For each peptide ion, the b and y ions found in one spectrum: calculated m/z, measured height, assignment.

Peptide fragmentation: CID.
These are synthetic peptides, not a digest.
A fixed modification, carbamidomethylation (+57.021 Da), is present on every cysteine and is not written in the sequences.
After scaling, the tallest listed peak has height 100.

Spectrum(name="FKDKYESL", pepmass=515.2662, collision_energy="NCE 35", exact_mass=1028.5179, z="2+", peaks=[(754.362,100,"y6"),(449.719,30,"b7++"),(441.732,26,"y7++"),(811.398,26,"b6"),(276.171,23,"b2"),(219.134,15,"y2"),(639.335,11,"y5"),(391.198,9,"b3"),(898.430,8,"b7"),(406.203,6,"b6++"),(682.356,5,"b5"),(882.457,4,"y7"),(519.293,3,"b4"),(348.177,1,"y3")])

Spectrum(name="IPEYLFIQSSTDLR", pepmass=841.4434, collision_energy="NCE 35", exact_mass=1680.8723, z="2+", peaks=[(1066.553,100,"y9"),(806.400,85,"y7"),(784.901,73,"y13++"),(919.484,67,"y8"),(678.342,50,"y6"),(763.403,44,"b6"),(1179.637,39,"y10"),(288.203,32,"y2"),(1394.684,32,"b12"),(503.250,31,"b4"),(591.310,21,"y5"),(1342.700,20,"y11"),(1004.545,19,"b8"),(876.487,18,"b7"),(616.334,16,"b5"),(1471.743,13,"y12"),(504.278,10,"y4"),(340.187,6,"b3"),(736.375,6,"y12++"),(403.230,5,"y3"),(1091.577,5,"b9"),(671.854,4,"y11++"),(1507.768,3,"b13"),(590.322,2,"y10++"),(1178.609,2,"b10"),(1568.796,2,"y13"),(1279.657,1,"b11")])

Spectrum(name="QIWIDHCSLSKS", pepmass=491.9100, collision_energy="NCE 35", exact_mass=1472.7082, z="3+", peaks=[(467.208,100,"y8++"),(616.790,48,"y10++"),(523.750,39,"y9++"),(409.695,17,"y7++"),(521.293,7,"y5"),(681.324,7,"y6"),(242.150,4,"b2"),(321.177,4,"y3"),(341.165,4,"y6++"),(434.261,4,"y4"),(477.219,2,"b7++"),(684.840,2,"b11++")])

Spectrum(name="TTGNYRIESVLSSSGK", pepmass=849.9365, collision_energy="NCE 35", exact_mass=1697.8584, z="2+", peaks=[(1234.643,100,"b11"),(1121.559,79,"b10"),(935.458,55,"b8"),(764.415,54,"y8"),(578.314,51,"y6"),(465.230,50,"y5"),(1321.675,37,"b12"),(748.373,30,"b14++"),(806.416,27,"b7"),(748.889,26,"y14++"),(1408.707,24,"b13"),(378.198,23,"y4"),(1552.760,23,"b15"),(799.413,19,"y15++"),(1022.490,19,"b9"),(1495.739,18,"b14"),(693.331,17,"b6"),(893.457,17,"y9"),(677.383,16,"y7"),(1006.542,15,"y10"),(291.166,14,"y3"),(1496.770,14,"y14"),(776.884,13,"b15++"),(447.232,9,"y9++"),(663.357,9,"y12++"),(720.378,9,"y13++"),(1162.643,8,"y11"),(561.283,6,"b10++"),(374.167,4,"b4"),(537.230,4,"b5"),(617.825,4,"b11++"),(661.341,4,"b12++"),(511.749,3,"b9++"),(581.825,3,"y11++"),(704.857,3,"b13++"),(1325.706,3,"y12"),(1439.749,2,"y13")])